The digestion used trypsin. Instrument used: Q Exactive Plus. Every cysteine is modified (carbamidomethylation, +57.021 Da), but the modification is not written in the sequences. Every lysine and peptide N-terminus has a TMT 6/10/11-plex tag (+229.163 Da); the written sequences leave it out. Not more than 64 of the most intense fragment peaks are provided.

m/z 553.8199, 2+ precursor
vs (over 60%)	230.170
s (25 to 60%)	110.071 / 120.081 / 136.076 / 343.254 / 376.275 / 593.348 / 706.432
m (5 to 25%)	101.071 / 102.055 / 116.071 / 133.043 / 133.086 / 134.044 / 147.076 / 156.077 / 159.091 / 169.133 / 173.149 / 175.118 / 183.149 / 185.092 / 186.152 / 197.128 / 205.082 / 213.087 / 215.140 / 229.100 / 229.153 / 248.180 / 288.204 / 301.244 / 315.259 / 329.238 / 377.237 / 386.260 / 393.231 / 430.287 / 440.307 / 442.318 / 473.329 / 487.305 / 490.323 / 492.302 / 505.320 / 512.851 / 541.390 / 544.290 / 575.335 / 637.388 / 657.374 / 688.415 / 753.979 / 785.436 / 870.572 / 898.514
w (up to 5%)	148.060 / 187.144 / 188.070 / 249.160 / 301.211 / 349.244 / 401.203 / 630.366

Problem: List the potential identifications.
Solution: YVTLPVAD
Confidence: very strong, 99%
Runners-up: n/a

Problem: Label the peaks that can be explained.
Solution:
- 134.044: y1
- 136.076: Imm-Y
- 205.082: y2
- 230.170: tag ion
- 393.231: b1
- 401.203: y4
- 492.302: b2
- 575.335: b3-H2O
- 593.348: b3
- 688.415: b4-H2O
- 706.432: b4

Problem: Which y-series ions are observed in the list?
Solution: y1, y2 and y4.

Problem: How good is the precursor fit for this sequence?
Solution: The deviation from the calculated m/z of 553.8184 is +2.7 ppm.